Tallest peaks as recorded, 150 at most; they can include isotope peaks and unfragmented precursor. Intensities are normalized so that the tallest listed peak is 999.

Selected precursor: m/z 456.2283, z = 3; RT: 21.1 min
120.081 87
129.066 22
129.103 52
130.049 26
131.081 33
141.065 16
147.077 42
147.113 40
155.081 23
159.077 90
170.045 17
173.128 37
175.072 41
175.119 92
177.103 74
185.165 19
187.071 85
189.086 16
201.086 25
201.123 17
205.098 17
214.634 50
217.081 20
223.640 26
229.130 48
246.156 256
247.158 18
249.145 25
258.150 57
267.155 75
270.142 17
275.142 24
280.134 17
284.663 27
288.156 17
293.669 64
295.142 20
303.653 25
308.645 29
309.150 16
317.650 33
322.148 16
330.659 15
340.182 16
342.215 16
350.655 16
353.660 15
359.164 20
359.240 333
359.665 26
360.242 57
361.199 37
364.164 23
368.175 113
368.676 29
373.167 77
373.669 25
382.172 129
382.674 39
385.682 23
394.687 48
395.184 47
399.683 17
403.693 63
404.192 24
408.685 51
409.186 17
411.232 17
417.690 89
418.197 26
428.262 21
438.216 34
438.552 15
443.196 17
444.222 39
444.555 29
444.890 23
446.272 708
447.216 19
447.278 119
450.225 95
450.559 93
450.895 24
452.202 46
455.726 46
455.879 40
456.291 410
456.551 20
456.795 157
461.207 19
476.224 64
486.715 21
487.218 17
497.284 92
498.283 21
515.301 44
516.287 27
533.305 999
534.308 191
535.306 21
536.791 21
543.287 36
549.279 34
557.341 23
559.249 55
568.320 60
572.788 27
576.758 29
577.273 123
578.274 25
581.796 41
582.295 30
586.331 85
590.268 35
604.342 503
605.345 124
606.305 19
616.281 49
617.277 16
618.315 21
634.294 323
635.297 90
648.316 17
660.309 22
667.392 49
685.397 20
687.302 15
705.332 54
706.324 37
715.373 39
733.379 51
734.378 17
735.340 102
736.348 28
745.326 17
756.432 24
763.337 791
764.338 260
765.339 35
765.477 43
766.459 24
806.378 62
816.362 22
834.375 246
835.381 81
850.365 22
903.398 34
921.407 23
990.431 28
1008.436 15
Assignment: GFRDTGEASSIAR - very strong, 99%
Elemental formula: C56H91N19O21
Calculated monoisotopic mass: 1365.6637 Da
Mass error: -0.5 ppm
Matched intensity: 75%
Precursor neutral mass: 1365.663 Da
Ions assigned: [(175.119, "y1"), (246.156, "y2"), (359.240, "y3"), (446.272, "y4"), (223.640, "y4++"), (533.305, "y5"), (267.155, "y5++"), (604.342, "y6"), (733.379, "y7"), (581.796, "y11++"), (205.098, "b2"), (361.199, "b3"), (476.224, "b4"), (577.273, "b5"), (634.294, "b6"), (317.650, "b6++"), (763.337, "b7"), (382.172, "b7++"), (834.375, "b8"), (417.690, "b8++"), (921.407, "b9"), (461.207, "b9++"), (1008.436, "b10"), (229.130, "y2-NH3"), (342.215, "y3-NH3"), (428.262, "y4-H2O"), (214.634, "y4-H2O++"), (258.150, "y5-H2O++"), (586.331, "y6-H2O"), (293.669, "y6-H2O++"), (715.373, "y7-H2O"), (572.788, "y11-H2O++"), (280.134, "b5-H2O++"), (616.281, "b6-H2O"), (308.645, "b6-H2O++"), (745.326, "b7-H2O"), (373.167, "b7-H2O++"), (816.362, "b8-H2O"), (408.685, "b8-H2O++"), (903.398, "b9-H2O"), (452.202, "b9-H2O++"), (990.431, "b10-H2O"), (177.103, "a2"), (549.279, "a5"), (735.340, "a7"), (806.378, "a8"), (450.225, "prec-H2O+++"), (131.081, "int(TG-CO)"), (141.065, "int(TG-H2O)"), (147.077, "int(SS-CO)"), (159.077, "int(TG)"), (173.128, "int(SI-CO)"), (175.072, "int(SS)"), (187.071, "int(GE)"), (189.086, "int(DT-CO)"), (201.086, "int(EA)"), (201.123, "int(SI)"), (217.081, "int(DT)"), (288.156, "int(SSI)"), (120.081, "imm F"), (247.158, "y2 isotope"), (309.150, "b6-H2O++ isotope"), (360.242, "y3 isotope"), (373.669, "b7-H2O++ isotope"), (382.674, "b7++ isotope"), (409.186, "b8-H2O++ isotope"), (447.278, "y4 isotope"), (450.559, "prec-H2O+++ isotope"), (450.895, "prec-H2O+++ 2nd isotope"), (534.308, "y5 isotope"), (535.306, "y5 2nd isotope"), (578.274, "b5 isotope"), (582.295, "y11++ isotope"), (605.345, "y6 isotope"), (635.297, "b6 isotope"), (734.378, "y7 isotope"), (736.348, "a7 isotope"), (764.338, "b7 isotope"), (765.339, "b7 2nd isotope"), (835.381, "b8 isotope")]

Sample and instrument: Sample details: run type: standard. For these spectra the fragmentation method was HCD. Sample: chemically synthesised peptides.